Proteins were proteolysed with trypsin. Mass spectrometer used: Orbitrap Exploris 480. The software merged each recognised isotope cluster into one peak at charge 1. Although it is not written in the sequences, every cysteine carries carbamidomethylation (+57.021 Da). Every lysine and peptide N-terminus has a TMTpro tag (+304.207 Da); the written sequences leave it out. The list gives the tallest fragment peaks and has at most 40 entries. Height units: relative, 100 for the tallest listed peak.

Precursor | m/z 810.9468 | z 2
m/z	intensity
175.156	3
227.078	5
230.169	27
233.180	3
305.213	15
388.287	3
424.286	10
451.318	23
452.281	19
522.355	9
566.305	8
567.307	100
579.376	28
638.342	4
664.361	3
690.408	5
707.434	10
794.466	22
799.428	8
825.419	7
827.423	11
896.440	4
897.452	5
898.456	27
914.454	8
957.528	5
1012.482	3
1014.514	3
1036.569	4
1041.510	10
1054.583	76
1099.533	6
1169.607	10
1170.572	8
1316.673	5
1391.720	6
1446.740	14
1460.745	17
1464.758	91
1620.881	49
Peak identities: 451.32: y1, 522.36: y2, 579.38: y3, 707.43: y4, 794.47: y5, 957.53: y6, 1054.58: y7, 1169.61: y8, 452.28: b1, 567.31: b2, 664.36: b3, 827.42: b4, 914.45: b5, 1099.53: b7, 1170.57: b8, 690.41: y4-NH3, 1036.57: y7-H2O, 896.44: b5-H2O, 424.29: a1, 799.43: a4, 1620.88: prec, 305.21: tag ion
Peptide call: FDPYSQGAK (99%)
Formula: C62[13C]14H115N13[15N]4O21; Calculated mass: 1619.8805 Da; Precursor error: -0.9 ppm; Share of listed intensity explained: 64%; Residues whose order the peaks leave open: none